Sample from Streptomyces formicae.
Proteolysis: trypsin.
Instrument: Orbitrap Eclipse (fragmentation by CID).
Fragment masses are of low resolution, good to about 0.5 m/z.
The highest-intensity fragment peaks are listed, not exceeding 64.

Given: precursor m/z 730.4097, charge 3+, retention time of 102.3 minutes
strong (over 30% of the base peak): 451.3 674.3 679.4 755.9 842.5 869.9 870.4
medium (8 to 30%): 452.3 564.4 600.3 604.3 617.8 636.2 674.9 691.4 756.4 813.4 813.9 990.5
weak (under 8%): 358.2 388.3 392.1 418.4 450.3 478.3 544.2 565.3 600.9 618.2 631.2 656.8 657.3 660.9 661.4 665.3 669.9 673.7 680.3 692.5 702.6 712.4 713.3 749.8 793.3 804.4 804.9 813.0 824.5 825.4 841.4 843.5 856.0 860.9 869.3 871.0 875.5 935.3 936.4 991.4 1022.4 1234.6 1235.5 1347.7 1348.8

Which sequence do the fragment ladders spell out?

Precursor (3+) at m/z 730.4097: neutral mass 2188.207 Da.

y series, C-terminal end first, starting from the mass of water plus a proton (19.018):
y1 451.3: +432.3 = K(+304.21)
y2 564.4: +113.1 = L/I
y3 679.4: +115.0 = D
y4 842.5: +163.1 = Y
Spacing between the final y ion and MH+: 1346.7 = an unassigned stretch

b ladder (N-terminus first), start = proton (1.007):
b1 418.4: +417.4 = L/I with the terminal +304.21
b2 604.3: +185.9 = W
b3 691.4: +87.1 = S
b5 875.5: +184.1 = maybe A + L/I, or P + S; order not shown
b6 990.5: +115.0 = D
b8 1234.6: +244.1 = maybe D + E, or F + P, or L/I + M, or M(+15.99) + P; order not shown
b9 1347.7: +113.1 = L/I

Partial sequence: [TMTpro]-LWS<gap 184.1>D<gap 244.1>LYDLK[TMTpro]. L = Leu or Ile.

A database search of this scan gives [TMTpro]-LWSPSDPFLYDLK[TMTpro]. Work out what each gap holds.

PS weighs 184.085, for the gap of 184.1.
PF weighs 244.121, for the gap of 244.1.
Its calculated mass is 2188.207 Da, and the precursor gives 2188.207.

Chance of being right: 99%
Peak annotations: b1+ = 418.4; y1+ = 451.3; y1+ isotope = 452.3; y5++ = 478.3; b7++ = 544.2; y2+ = 564.4; y2+ isotope = 565.3; y7++ = 600.3; b2+ = 604.3; b8++ = 617.8; y3-H2O+ = 661.4; b9-H2O++ = 665.3; b9++ = 674.3; y3+ = 679.4; y3+ isotope = 680.3; b3+ = 691.4; b3+ isotope = 692.5; y10++ = 749.8; b10++ = 755.9; y11++ = 793.3; b11-H2O++ = 804.4; b11++ = 813.4; y4-H2O+ = 824.5; y4-H2O+ isotope = 825.4; y4+ = 842.5; y4+ isotope = 843.5; b12-H2O++ = 860.9; b12++ = 869.9; b5+ = 875.5; b6+ = 990.5; b6+ isotope = 991.4; b8+ = 1234.6; b8+ isotope = 1235.5; b9+ = 1347.7; b9+ isotope = 1348.8